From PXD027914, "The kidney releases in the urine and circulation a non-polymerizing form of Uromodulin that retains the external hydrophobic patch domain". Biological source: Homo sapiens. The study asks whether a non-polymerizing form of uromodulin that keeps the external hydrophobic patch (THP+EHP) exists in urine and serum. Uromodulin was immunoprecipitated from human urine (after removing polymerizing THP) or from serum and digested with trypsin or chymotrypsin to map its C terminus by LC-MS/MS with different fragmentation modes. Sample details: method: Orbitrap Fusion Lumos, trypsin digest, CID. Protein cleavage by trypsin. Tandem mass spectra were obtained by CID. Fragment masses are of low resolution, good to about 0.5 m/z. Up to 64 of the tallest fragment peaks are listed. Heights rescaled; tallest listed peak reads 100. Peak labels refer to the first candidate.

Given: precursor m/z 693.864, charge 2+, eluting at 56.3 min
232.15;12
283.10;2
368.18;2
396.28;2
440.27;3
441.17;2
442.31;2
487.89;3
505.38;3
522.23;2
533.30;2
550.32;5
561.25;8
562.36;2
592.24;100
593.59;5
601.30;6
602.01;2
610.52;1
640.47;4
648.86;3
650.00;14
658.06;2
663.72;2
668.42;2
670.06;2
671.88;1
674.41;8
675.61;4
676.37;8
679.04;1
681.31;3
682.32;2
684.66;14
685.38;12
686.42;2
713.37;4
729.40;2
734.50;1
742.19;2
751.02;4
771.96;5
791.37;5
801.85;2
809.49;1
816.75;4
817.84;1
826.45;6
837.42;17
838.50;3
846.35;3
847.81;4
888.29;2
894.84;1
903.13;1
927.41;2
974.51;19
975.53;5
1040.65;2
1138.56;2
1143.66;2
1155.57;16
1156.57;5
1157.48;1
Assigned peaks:
y2+ +GR: 232.15
y5+ +TLD: 561.25
y6+ +I: 674.41
y7+ +Y: 837.42
y8+ +H: 974.51
y8++: 487.89
y11++ +GGI: 601.30
b6+: 550.32
b7+ +Y: 713.37
b8+ +I: 826.45
b9+ +T: 927.41
b10+ +L: 1040.65
b11+ +D: 1155.57
y4-H2O+: 442.31
y11-H2O++: 592.24
b6-NH3+: 533.30
prec-H2O++: 684.66
y5+ iso1: 562.36
y6+ iso1: 675.61
y7+ iso1: 838.50
y8+ iso1: 975.53
b11+ iso1: 1156.57
Call: ANGGIHYITLDGR (confidence 99%)
PTMs: none
Formula: C60H95N19O19
Intensity explained: 67%
Backbone bonds with an ion: 8 of 12
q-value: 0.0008
Taxon: Homo sapiens
Termini: one end was not made by the enzyme
Stretches of unproven order: A1-N2, G3-I5, G12-R13